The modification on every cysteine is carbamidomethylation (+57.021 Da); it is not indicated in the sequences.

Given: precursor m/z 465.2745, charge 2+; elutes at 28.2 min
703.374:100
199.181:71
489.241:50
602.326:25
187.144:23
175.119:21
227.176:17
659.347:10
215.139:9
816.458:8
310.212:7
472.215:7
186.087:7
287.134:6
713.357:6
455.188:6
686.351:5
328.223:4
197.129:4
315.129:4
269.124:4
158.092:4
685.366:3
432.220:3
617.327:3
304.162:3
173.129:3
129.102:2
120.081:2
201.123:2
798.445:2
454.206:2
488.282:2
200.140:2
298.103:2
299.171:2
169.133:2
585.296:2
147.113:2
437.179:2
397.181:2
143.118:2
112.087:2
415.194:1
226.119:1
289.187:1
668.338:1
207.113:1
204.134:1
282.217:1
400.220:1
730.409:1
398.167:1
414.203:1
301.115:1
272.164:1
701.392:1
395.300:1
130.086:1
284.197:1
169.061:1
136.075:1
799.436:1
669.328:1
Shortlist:
1. LITIGQER (confident)
Mass error: +0.3 ppm | Backbone bonds with an ion: 7 of 7 | Order taken from the database: none
What each peak is: y6 703.37, a2 199.18, y4 489.24, y5 602.33, internal IT-CO 187.14, y1 175.12, b2 227.18, internal IT 215.14, y7 816.46, b3-H2O 310.21, y4-NH3 472.22, internal GQ 186.09, y2-NH3 287.13, y6-NH3 686.35, b3 328.22, internal IT-H2O 197.13, internal GQE 315.13, y1-NH3 158.09, y6-H2O 685.37, y3 432.22, y2 304.16, y7-H2O 798.45, internal IGQ 299.17, y5-NH3 585.30, imm(R-NH3) 112.09, y3-NH3 415.19, y7-NH3^2 400.22, y7-NH3 799.44

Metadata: Fragmentation used: HCD. The sample consists of synthetic peptides.